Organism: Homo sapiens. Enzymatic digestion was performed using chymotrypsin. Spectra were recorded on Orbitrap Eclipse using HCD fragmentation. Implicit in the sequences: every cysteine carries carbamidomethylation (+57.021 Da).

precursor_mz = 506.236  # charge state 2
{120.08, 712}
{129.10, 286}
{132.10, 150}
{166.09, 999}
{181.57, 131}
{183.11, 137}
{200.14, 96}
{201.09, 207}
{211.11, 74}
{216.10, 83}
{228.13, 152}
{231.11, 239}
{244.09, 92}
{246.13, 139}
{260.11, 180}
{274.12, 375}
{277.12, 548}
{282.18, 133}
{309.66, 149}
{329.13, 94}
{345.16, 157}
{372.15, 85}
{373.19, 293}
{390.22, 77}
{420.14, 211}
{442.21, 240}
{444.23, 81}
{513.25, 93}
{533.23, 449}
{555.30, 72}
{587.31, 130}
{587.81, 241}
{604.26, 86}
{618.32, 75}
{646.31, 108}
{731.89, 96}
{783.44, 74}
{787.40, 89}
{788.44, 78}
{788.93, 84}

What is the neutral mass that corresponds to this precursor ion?
By the relation M = (m/z − 1.00728) × 2, M is 1010.457 Da.

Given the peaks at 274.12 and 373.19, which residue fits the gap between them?
The distance between the peaks is 99.07, which fits the residue mass of valine (V), 99.07.

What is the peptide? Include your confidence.
ICVCIAEF (firm)

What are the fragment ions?
166.09 y1, 274.12 b2, 373.19 b3, 533.23 b4, 646.31 b5, 277.12 y2-H2O, 246.13 a2, 618.32 a5, 201.09 AE internal, 260.11 CV internal, 345.16 CIA internal, 420.14 CVC internal, 444.23 VCIA internal, 120.08 imm F

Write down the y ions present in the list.
y1.